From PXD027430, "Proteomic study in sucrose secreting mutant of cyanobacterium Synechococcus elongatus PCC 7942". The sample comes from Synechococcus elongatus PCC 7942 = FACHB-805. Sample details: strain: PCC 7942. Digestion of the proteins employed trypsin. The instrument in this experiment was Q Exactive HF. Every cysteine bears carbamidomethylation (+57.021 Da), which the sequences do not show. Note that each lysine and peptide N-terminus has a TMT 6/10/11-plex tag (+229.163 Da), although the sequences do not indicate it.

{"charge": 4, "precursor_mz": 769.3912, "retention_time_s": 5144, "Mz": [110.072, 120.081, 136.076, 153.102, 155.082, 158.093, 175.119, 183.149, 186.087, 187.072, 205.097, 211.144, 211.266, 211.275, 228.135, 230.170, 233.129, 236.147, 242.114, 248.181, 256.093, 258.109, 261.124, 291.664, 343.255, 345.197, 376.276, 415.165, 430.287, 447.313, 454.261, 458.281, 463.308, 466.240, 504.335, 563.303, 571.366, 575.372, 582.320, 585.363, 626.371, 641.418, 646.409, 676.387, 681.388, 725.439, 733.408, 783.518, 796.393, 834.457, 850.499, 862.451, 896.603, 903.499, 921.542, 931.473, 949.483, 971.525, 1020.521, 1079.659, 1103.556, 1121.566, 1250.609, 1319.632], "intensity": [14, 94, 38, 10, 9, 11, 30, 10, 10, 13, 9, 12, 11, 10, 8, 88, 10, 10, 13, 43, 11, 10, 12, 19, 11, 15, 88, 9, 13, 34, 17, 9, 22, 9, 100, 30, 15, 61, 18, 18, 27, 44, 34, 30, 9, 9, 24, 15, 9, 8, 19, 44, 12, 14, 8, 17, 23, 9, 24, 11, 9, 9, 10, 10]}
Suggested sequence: FGELGESATESFGNLQEGAAGFAAGAK (0.99)
Formula: C130[13C]8H210N32[15N]2O45
Calculated monoisotopic mass: 3073.5398 Da
Error: -1.3 ppm
Explained intensity: 58%
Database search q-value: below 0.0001
Annotation: immonium F 120.081; int(GE) 187.072; int(FG) 205.097; int(NL) 228.135; tag ion 230.170; int(QE) 258.109; y1+ 376.276; y2-NH3+ 430.287; y2+ 447.313; y3+ 504.335; b3+ 563.303; y4+ 575.372; y5+ 646.409; b4+ 676.387; b5+ 733.408; a6+ 834.457; y7+ 850.499; b6+ 862.451; y8+ 921.542; b7-H2O+ 931.473; b7+ 949.483; b8+ 1020.521; b9-H2O+ 1103.556; b9+ 1121.566; b10+ 1250.609; b11-H2O+ 1319.632